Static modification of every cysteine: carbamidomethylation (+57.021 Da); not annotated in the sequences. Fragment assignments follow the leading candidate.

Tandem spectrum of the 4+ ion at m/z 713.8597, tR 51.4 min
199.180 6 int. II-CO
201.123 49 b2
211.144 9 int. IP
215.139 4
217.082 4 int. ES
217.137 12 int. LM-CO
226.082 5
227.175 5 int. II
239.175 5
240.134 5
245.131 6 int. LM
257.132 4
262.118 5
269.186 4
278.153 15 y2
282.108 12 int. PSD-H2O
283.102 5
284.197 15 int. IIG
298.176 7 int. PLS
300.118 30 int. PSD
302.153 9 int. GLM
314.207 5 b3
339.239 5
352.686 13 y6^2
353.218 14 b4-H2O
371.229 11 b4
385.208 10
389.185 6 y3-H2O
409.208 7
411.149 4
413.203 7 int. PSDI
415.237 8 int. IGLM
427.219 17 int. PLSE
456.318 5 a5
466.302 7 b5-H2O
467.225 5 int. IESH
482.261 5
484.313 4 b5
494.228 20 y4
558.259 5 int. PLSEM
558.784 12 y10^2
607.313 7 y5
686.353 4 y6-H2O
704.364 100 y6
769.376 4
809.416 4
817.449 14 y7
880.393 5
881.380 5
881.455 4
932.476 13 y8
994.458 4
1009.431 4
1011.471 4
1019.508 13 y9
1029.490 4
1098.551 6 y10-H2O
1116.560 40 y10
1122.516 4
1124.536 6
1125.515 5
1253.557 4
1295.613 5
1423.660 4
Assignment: SIIGLMIESHLNEGNQPSDIPLSEMK
Conf.: 90%
Chemical formula: C122H202N32O42S2
Mass error: +0.0 ppm
Cleavages seen: 12 of 25
Organism: Aliivibrio salmonicida
Measured neutral mass: 2851.410 Da
Stretches of unproven order: S1-I2, M6-Q16, S23-E24, M25-K26

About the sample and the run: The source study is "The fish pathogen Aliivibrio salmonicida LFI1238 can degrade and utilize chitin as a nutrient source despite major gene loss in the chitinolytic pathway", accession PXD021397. Sampled organism(s): Aliivibrio salmonicida LFI1238. Experimental condition: strain: LFI1238; medium: minimal medium with 1% beta-chitin as sole carbon source; time: mid-exponential phase. For digestion, trypsin was used. MS2 spectra: HCD, acquired on Q Exactive.